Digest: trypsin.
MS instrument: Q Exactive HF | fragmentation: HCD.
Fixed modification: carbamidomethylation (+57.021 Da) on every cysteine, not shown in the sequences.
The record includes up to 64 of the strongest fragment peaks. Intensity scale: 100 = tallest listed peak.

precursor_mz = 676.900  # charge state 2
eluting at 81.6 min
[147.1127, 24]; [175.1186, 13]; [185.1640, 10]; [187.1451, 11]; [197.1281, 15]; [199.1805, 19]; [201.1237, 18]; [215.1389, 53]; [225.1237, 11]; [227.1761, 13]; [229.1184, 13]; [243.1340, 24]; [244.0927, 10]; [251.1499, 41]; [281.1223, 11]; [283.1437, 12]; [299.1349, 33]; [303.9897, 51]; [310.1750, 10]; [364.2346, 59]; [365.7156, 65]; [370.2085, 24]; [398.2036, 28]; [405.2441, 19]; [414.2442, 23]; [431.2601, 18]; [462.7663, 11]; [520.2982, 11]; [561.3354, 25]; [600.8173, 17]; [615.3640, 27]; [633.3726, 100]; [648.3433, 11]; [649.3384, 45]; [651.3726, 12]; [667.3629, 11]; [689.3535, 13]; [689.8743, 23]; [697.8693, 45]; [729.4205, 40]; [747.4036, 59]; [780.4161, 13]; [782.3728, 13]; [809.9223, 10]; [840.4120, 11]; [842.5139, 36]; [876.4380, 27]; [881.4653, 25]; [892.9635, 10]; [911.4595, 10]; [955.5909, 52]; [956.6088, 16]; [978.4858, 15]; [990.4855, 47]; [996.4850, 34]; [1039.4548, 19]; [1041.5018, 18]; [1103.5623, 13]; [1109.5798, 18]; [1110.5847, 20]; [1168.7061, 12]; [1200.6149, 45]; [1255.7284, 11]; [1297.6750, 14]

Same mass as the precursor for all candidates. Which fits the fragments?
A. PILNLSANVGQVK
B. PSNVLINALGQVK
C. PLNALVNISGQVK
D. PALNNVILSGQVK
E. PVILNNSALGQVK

(B)

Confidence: 99%
Assigned peaks:
y1	147.1127
y4	431.2601
y7	729.4205
y8	842.5139
y9	955.5909
y11	1168.7061
y12	1255.7284
b3	299.1349
b4	398.2036
b3-H2O	281.1223
a4	370.2085